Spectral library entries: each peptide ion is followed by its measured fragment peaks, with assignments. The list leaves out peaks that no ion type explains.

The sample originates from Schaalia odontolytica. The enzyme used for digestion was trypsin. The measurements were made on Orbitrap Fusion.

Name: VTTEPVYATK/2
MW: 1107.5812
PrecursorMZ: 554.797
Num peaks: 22
147.113 3 y1
173.128 18 a2
183.113 4 b2-H2O
185.092 4 internal TT-H2O
201.123 13 b2
203.102 5 internal TT
213.087 4 internal TE-H2O
231.096 4 internal TE
248.159 3 y2
284.160 6 b3-H2O
319.198 5 y3
360.192 4 internal PVY
431.227 6 internal PVYA
445.733 3 y8-H2O(2+)
482.261 14 y4
532.277 3 internal PVYAT
660.373 4 y6-H2O
678.381 100 y6
789.420 5 y7-H2O
807.426 18 y7
908.471 74 y8
1009.520 26 y9
Estimated probability: 99%

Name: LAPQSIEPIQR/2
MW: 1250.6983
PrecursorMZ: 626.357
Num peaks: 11
175.118 7 y1
313.149 7 internal PQS
513.315 24 y4
525.292 7 y9-H2O(2+)
642.358 20 y5
722.382 10 b7-NH3
755.442 18 y6
842.472 100 y7
970.534 23 y8
1050.558 32 y9-NH3
1067.582 83 y9
Estimated probability: 99%

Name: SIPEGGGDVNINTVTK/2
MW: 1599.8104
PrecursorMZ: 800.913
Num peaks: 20
147.112 1 y1
173.128 4 a2
199.108 4 internal PE-CO
201.122 1 b2
227.102 7 internal PE
248.160 2 y2
284.124 2 internal PEG
513.193 3 internal PEGGGD
562.319 4 y5
675.402 2 y6
789.446 7 y7
888.515 5 y8
1003.539 2 y9
1060.557 3 y10
1117.586 5 y11
1174.605 27 y12
1285.630 1 y13-H2O
1303.648 8 y13
1382.696 8 y14-H2O
1400.695 100 y14
Estimated probability: 99%

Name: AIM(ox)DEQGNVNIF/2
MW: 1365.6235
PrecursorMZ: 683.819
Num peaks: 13
120.080 100 imm. F
157.133 40 a2
166.085 55 y1
185.127 25 b2
279.169 18 y2
332.162 19 b3
447.189 20 b4
576.238 22 b5
704.293 27 b6
858.342 16 b8-NH3
875.368 80 b8
974.423 89 b9
1088.478 35 b10
Estimated probability: 99%

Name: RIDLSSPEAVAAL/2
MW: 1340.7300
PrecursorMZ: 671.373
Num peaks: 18
132.101 3 y1
143.080 3 internal AA
201.122 2 internal LS
203.139 5 y2
227.101 2 internal PE
229.117 2 internal ID
298.138 3 internal PEA
385.218 2 b3
525.778 2 b10-H2O(2+)
585.331 2 b5
654.356 4 b6-H2O
898.463 38 b8
969.498 100 b9
1040.575 8 a10
1068.570 29 b10
1111.604 6 a11
1139.610 25 b11
1210.643 3 b12
Estimated probability: 99%